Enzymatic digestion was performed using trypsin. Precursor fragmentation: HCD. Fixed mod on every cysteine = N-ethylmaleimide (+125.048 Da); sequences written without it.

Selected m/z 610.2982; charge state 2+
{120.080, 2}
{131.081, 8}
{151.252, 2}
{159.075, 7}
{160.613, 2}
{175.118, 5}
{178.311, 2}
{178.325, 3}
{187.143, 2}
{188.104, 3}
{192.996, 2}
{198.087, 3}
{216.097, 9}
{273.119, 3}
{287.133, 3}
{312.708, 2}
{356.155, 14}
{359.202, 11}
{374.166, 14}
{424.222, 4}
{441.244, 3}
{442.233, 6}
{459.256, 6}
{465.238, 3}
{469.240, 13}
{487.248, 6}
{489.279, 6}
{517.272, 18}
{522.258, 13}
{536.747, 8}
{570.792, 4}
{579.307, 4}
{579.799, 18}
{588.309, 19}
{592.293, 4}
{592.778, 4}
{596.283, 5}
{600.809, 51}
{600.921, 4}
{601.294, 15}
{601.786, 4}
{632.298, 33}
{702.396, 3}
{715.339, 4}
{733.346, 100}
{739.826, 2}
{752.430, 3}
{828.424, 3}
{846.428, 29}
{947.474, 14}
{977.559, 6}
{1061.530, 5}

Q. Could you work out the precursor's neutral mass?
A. 1218.582 Da, from (m/z − 1.00728) × 2.

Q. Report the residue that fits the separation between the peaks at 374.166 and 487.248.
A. It works out to 113.082, which fits leucine or isoleucine (L/I) (residue mass 113.084).

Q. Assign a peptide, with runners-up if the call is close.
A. SANTLTN(deam)GTPSR (99%)

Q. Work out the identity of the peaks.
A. a2 = 131.081 | b2 = 159.075 | y1 = 175.118 | internal NT-CO = 188.104 | internal NT-H2O = 198.087 | internal NT = 216.097 | b3 = 273.119 | internal ANT = 287.133 | b4-H2O = 356.155 | y3 = 359.202 | b4 = 374.166 | a5 = 459.256 | y9-H2O²⁺ = 465.238 | b5-H2O = 469.240 | b5 = 487.248 | y5 = 517.272 | y10-H2O²⁺ = 522.258 | parent-H2O²⁺ = 601.294 | parent-NH3²⁺ = 601.786 | y6 = 632.298 | y7-H2O = 715.339 | y7 = 733.346 | y8-H2O = 828.424 | y8 = 846.428 | y9 = 947.474 | y10 = 1061.530

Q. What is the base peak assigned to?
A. That peak, m/z 733.346, is y7: the last 7 residues (TNGTPSR), charge 1+.

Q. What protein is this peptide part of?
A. BY PROTMAP: gi|647397490|emb|CDR40527.1| RHTO0S05e04566g1_1 [Rhodosporidium toruloides] (FGENESH: predicted gene_6.354, A0A0K3CK21, Rhodotorula toruloides), residues 691 to 702.